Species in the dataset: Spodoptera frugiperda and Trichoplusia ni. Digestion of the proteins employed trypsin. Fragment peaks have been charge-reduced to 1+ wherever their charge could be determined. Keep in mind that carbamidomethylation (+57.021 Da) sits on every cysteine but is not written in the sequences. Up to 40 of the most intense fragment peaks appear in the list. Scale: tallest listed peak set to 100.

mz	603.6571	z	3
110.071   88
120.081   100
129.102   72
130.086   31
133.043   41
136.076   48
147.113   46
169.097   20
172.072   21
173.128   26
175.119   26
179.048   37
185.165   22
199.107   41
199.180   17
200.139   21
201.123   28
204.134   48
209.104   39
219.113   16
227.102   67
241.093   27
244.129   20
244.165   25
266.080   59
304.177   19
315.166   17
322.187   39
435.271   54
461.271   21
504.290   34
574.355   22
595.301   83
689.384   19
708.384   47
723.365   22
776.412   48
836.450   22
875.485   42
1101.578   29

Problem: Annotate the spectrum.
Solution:
- 110.07: immonium H
- 129.10: y1-H2O
- 130.09: y1-NH3
- 133.04: immonium C(cam)
- 147.11: y1
- 173.13: int(LS-CO)
- 199.11: int(PE-CO)
- 201.12: int(LS)
- 209.10: b2
- 227.10: int(PE)
- 304.18: b3-H2O
- 315.17: int(LSN)
- 322.19: b3
- 435.27: b4
- 461.27: y4
- 574.36: y5
- 595.30: b5
- 689.38: y6
- 708.38: b6
- 776.41: y7
- 836.45: y15^2
- 875.49: y8
- 1101.58: y10

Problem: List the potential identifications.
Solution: HALICLPEVSDLSNLK
Match confidence: confident